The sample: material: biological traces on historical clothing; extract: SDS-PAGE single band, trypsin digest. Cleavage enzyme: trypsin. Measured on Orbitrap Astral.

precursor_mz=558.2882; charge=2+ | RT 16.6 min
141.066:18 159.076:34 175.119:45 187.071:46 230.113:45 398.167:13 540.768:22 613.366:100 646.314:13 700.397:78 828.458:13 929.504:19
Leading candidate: GETQSPLIDR, probability 99%
Modified residues: none | Share of listed intensity explained: 88% | Bond coverage: 5 of 9 | Order taken from the database: G1-E2, P6-D9
Identified fragments:
613.366,y5
700.397,y6
187.071,b2
230.113,internal TQ
175.119,y1
159.076,a2
929.504,y8
398.167,b4-H2O
828.458,y7